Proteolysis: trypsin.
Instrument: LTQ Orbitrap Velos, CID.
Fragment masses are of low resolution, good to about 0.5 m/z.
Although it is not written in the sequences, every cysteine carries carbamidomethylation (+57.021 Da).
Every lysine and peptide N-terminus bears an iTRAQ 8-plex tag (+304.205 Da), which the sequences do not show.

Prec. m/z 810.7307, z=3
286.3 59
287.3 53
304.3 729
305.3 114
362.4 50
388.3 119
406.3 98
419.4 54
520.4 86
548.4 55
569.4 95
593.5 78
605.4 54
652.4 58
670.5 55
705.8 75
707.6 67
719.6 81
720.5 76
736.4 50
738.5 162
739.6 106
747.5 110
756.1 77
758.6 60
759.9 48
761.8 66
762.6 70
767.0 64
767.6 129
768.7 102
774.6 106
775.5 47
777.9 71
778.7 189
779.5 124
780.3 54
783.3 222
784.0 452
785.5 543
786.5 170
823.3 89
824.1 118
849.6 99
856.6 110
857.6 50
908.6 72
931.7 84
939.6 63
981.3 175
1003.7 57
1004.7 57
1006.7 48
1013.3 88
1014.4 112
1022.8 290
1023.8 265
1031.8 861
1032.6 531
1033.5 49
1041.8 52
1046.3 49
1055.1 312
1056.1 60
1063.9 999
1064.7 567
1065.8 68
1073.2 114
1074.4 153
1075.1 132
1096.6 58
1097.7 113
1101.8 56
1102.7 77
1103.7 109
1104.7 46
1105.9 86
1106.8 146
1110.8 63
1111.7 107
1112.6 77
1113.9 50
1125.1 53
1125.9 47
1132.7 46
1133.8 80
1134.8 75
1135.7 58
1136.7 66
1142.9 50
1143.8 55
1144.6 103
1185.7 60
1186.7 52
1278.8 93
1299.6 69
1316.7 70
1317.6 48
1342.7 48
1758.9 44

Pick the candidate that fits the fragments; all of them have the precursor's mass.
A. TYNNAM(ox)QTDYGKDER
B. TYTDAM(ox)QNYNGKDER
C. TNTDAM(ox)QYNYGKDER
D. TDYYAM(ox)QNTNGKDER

Option: B; peptide: TYTDAM(ox)QNYNGKDER.

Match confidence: 99%
Peak assignments:
286.3 y2-H2O
304.3 y2
406.3 b1
419.4 y3
569.4 b2
593.5 y7 2+
652.4 b3-H2O
670.5 b3
767.6 b4-H2O
785.5 b4
786.5 b4 M+1
823.3 y11 2+
856.6 b5
857.6 b5 M+1
908.6 y5
931.7 y13 2+
1003.7 b6
1006.7 b12 2+
1013.3 y14 2+
1022.8 y6
1055.1 b13-H2O 2+
1063.9 b13 2+
1185.7 y7
1186.7 y7 M+1
1299.6 y8